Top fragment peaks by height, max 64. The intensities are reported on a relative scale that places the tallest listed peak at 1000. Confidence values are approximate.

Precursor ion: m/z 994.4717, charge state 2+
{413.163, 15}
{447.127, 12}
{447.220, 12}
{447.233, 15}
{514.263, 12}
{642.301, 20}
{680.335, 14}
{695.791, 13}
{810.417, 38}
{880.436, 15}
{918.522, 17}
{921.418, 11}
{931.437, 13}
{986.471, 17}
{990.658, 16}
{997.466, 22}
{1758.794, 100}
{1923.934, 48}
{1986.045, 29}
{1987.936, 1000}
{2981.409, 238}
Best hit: TKPADEEM[Oxidation]LFIYSHYK (0.90)
Modified residues: oxidation on M8
Formula: C91H134N20O28S
Calculated monoisotopic mass: 1986.9397 Da
Mass error: -5.5 ppm
Bond coverage: 5 of 15
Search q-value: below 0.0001
From protein: Acyl-CoA-binding protein (DBI, P07107)
Protein's organism: Bos taurus
Precursor neutral mass: 1986.929 Da
Order not shown by the fragments: T1-K2, P3-E6, E7-F10, I11-S13, H14-Y15
Fragment matches: 1987.936: precursor | 1758.794: y14 | 810.417: y6 | 642.301: b6 | 447.233: y3 | 921.418: b15^2

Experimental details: The sample material stems from Bos taurus. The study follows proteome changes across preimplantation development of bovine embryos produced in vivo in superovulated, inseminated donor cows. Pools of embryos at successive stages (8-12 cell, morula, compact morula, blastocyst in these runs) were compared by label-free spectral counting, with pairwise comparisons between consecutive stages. Conditions of this sample: strain: Holstein (donor dams); material: pooled embryos; setting: developed in vivo; time: blastocyst. Proteolysis was carried out with trypsin. The instrument used was timsTOF Pro.